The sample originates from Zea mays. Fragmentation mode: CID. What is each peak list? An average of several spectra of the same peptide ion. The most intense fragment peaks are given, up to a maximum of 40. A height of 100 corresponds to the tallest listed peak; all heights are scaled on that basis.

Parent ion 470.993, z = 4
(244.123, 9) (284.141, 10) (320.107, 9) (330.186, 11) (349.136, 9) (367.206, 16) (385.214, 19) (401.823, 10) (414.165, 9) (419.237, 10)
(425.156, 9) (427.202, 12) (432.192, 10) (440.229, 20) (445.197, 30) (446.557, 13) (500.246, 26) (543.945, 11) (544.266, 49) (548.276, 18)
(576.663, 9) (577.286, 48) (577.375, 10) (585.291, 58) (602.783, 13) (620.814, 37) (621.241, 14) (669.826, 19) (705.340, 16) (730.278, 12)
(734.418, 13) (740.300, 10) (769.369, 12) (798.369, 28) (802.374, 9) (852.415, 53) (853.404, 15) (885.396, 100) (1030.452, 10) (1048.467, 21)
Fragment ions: 440.229 [y(4)], 577.286 [y(5) +H], 705.340 [y(6) +Q], 852.415 [y(7) +F], 500.246 [y(8)(2+) +F], 585.291 [y(10)(2+) +GL], 620.814 [y(11)(2+) +A], 446.557 [y(12)(3+) +P], 244.123 [b(2) +KN[+0.9840]], 445.197 [b(4) +SN], 544.266 [b(5) +V], 769.369 [b(8) +PAG], 548.276 [y(9)-NH3(2+)], 853.404 [y(7)+i]
Top candidate: KN[+0.9840]SNVPAGLFFQHAGHR
P(correct): 0.70
Alternatives: KNSN[+0.9840]VPAGLFFQHAGHR [0.25]
Too few site-determining ions to place the modification firmly.